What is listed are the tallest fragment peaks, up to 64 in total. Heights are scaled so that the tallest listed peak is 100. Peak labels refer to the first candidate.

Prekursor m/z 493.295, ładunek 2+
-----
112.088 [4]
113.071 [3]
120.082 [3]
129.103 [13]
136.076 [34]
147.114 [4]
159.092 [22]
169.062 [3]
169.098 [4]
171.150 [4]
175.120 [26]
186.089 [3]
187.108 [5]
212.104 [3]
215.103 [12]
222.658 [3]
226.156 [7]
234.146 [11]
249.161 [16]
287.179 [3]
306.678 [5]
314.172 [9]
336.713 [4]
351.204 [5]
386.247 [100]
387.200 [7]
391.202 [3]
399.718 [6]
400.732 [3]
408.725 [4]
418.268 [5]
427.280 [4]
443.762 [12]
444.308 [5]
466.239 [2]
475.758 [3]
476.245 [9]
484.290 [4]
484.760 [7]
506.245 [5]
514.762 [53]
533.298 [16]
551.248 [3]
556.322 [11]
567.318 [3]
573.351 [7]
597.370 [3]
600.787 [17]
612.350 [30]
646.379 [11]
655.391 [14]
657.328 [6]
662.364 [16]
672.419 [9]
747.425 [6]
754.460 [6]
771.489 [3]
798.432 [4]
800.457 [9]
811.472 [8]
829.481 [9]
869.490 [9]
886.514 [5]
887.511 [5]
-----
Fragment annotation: 175.120 -> y1; 444.308 -> y3; 573.351 -> y4; 287.179 -> y4++; 672.419 -> y5; 336.713 -> y5++; 771.489 -> y6; 386.247 -> y6++; 886.514 -> y7; 443.762 -> y7++; 215.103 -> b2; 314.172 -> b3; 811.472 -> b7; 427.280 -> y3-NH3; 556.322 -> y4-NH3; 655.391 -> y5-NH3; 754.460 -> y6-NH3; 869.490 -> y7-NH3; 187.108 -> a2; 484.290 -> parent-H2O++; 112.088 -> imm R-NH3; 887.511 -> y7 isotope
Leading candidate: VDVVELRR
Posterior probability: 99%
Mods: none | Elemental formula: C42H76N14O13 | Calculated mass: 984.5716 Da | Share of listed intensity explained: 41% | Bond coverage: 6 of 7 | Stretches of unproven order: L6-R7

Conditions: Species listed for the study: Nitratidesulfovibrio vulgaris str. Hildenborough and Methanococcus maripaludis S2. Recorded for this sample: material: whole cells; medium: CCMA medium, anaerobic, 37 °C; time: stationary phase. Protease used: trypsin. For these measurements the instrument was Orbitrap Exploris 480 and fragmentation was done by HCD.